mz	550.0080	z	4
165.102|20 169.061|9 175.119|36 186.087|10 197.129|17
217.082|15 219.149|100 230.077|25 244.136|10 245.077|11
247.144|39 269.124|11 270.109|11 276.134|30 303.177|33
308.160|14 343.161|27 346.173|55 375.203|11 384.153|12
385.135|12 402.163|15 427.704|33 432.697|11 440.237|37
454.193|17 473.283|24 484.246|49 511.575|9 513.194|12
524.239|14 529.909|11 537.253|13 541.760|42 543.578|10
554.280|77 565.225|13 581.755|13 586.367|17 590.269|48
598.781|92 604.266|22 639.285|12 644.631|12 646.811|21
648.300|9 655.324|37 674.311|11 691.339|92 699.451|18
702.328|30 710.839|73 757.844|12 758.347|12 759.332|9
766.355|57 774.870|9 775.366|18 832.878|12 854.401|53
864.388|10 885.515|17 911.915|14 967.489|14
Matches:
- VFQGTDEQLN(-17.03)DLYHNHQR	speculative
- VFQGTDEQ(-17.03)LNDLYHNHQR	speculative
Positional isomers that this scan does not fully resolve.
Neutral mass: 2196.003 Da
Peak labels for the leading candidate: [(175.119, "y1"), (303.177, "y2"), (440.237, "y3"), (554.280, "y4"), (691.339, "y5"), (346.173, "y5++"), (854.401, "y6"), (427.704, "y6++"), (967.489, "y7"), (484.246, "y7++"), (541.760, "y8++"), (590.269, "y9++"), (646.811, "y10++"), (710.839, "y11++"), (775.366, "y12++"), (832.878, "y13++"), (911.915, "y15++"), (247.144, "b2"), (375.203, "b3"), (648.300, "b6"), (537.253, "y4-NH3"), (674.311, "y5-NH3"), (581.755, "y9-NH3++"), (702.328, "y11-NH3++"), (766.355, "y12-H2O++"), (759.332, "b7-H2O"), (219.149, "a2"), (186.087, "int. QG"), (217.082, "int. TD"), (245.077, "int. DE"), (276.134, "int. FQ"), (402.163, "int. QGTD"), (454.193, "int. QLN(-17.03)D")]

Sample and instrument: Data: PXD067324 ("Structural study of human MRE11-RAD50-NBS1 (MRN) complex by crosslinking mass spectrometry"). Origin (species): Homo sapiens. Recorded for this sample: material: purified recombinant MRN complex with ATM and DNA; strain: Expi293F (expression host); treatment: BS3 crosslinking with 80 bp dsDNA, ATP and ATM; extract: in-gel trypsin digest. The proteins were cleaved with trypsin. The measurements were made on Orbitrap Exploris 480. The peak lists were processed by MaxQuant, which moves fragments of known charge to their 1+ m/z.